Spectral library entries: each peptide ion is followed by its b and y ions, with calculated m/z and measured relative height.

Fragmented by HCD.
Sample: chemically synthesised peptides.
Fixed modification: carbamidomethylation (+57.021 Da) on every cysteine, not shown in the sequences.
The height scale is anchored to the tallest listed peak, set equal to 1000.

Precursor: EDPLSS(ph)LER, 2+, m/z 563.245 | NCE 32
175.12 (200) (y1)
245.08 (130) (b2)
304.16 (70) (y2)
342.13 (50) (b3)
417.25 (70) (y3)
441.21 (1000) (y7 2+)
498.72 (20) (y8 2+)
584.24 (90) (y4)
671.28 (220) (y5)
784.36 (150) (y6)
881.41 (180) (y7)

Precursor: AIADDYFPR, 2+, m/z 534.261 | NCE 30
175.12 (30) (y1)
185.13 (300) (b2)
256.17 (30) (b3)
272.17 (70) (y2)
419.24 (60) (y3)
582.30 (200) (y4)
697.33 (210) (y5)
812.36 (230) (y6)
883.39 (1000) (y7)

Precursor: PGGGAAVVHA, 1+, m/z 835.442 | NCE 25
227.11 (120) (y2)
326.18 (140) (y3)
340.16 (110) (b5)
411.20 (260) (b6)
425.25 (100) (y4)
496.29 (70) (y5)
510.27 (830) (b7)
609.34 (1000) (b8)
681.37 (70) (y8)
738.39 (40) (y9)
746.39 (680) (b9)